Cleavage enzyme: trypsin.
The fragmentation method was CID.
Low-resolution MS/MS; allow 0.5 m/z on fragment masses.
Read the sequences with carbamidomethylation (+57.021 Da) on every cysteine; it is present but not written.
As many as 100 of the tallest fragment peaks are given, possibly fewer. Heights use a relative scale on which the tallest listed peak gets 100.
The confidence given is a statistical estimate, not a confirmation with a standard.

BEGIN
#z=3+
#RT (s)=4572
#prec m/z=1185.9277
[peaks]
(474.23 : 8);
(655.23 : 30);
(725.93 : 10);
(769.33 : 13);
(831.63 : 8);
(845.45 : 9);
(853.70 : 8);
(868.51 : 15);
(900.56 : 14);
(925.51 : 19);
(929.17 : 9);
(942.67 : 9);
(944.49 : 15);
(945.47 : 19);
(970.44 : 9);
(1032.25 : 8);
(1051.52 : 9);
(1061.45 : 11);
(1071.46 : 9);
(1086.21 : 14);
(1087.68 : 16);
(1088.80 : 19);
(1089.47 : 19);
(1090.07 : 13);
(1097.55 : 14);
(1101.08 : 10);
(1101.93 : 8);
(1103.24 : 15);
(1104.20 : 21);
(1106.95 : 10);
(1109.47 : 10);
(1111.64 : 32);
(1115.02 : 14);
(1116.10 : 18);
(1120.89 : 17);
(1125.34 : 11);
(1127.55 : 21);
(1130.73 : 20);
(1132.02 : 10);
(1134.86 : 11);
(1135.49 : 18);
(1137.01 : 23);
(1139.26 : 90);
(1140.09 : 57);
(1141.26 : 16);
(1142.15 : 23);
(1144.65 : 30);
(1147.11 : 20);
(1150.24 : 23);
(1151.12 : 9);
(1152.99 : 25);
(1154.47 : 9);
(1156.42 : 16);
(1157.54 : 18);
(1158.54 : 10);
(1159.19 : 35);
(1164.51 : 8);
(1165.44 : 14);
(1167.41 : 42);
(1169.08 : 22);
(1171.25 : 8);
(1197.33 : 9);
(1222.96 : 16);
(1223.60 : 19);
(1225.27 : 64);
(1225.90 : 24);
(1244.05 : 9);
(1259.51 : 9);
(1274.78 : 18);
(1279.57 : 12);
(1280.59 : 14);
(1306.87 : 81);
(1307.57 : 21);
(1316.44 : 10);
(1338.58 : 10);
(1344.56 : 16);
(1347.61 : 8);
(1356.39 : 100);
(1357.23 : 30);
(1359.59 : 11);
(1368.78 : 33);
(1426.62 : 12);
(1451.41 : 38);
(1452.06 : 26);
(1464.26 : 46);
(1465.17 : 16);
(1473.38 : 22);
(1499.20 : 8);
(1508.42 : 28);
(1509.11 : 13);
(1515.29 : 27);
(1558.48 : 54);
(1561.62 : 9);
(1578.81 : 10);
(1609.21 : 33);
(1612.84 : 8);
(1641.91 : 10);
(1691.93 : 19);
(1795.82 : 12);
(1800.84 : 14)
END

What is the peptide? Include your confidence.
{"ILLTSTSEVYGDPLEHPQTEAYWGNVNPIGVR": "99%"}

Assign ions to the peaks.
1356.39 is y24 2+; 1139.26 is y20 2+; 1306.87 is y23 2+; 1225.27 is y22 2+; 1558.48 is y28 2+; 1464.26 is y26 2+; 1451.41 is b26 2+; 1609.21 is y29 2+; 1111.64 is y10; 655.23 is y6; 1508.42 is b27 2+; 925.51 is y9; 1274.78 is y11; 1344.56 is b24 2+; 868.51 is y8; 944.49 is b9; 1800.84 is y16; 1279.57 is b12; 1641.91 is b30 2+; 1316.44 is b23 2+; 845.45 is b8; 1164.51 is b11